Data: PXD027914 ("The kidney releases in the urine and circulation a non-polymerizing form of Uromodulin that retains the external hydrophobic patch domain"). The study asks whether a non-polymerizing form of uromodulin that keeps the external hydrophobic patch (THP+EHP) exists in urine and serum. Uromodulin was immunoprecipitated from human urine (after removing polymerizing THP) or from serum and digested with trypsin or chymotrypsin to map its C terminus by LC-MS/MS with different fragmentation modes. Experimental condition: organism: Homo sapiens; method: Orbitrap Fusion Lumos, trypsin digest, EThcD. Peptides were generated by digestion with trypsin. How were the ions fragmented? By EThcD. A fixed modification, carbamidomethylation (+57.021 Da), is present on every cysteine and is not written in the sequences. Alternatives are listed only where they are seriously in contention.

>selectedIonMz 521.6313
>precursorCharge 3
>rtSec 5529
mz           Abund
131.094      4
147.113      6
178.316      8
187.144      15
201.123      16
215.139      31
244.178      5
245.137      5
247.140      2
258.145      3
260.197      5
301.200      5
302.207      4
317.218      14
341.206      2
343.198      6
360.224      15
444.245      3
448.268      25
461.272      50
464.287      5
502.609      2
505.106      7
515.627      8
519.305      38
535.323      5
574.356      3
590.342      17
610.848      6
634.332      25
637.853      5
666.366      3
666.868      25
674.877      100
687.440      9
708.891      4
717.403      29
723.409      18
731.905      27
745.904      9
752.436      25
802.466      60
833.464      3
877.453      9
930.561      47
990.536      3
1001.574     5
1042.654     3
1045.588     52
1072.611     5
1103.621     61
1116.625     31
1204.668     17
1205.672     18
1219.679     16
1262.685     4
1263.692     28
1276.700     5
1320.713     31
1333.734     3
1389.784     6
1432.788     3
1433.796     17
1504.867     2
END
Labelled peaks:
- 131.094: z1+
- 147.113: y1+
- 187.144: a2+
- 215.139: b2+
- 244.178: z2+
- 260.197: y2+
- 301.200: z3+
- 302.207: z3+H+
- 317.218: y3+
- 343.198: b3+
- 360.224: c3+
- 444.245: b4+
- 448.268: z4+
- 461.272: c4+
- 464.287: y4+
- 515.627: prec-H2O+++
- 519.305: z5+
- 535.323: y5+
- 574.356: c5+
- 610.848: y11++
- 634.332: z6+
- 666.366: y12-NH3++
- 666.868: z12++
- 674.877: y12++
- 687.440: c6+
- 708.891: b13++
- 717.403: c13++
- 723.409: z13++
- 802.466: c7+
- 877.453: z8+
- 930.561: c8+
- 990.536: z9+
- 1045.588: c9+
- 1103.621: z10+
- 1116.625: c10+
- 1204.668: z11+
- 1205.672: z11+H+
- 1262.685: c11-H+
- 1263.692: c11+
- 1320.713: c12+
- 1333.734: z12+H+
- 1432.788: c13-H+
- 1433.796: c13+
Top hit: TIQTLIDKDAFGLK, firm
Modified residues: none
Chemical formula: C71H119N17O22
Monoisotopic mass: 1561.8716 Da
Precursor error: +0.3 ppm
Intensity explained: 83%
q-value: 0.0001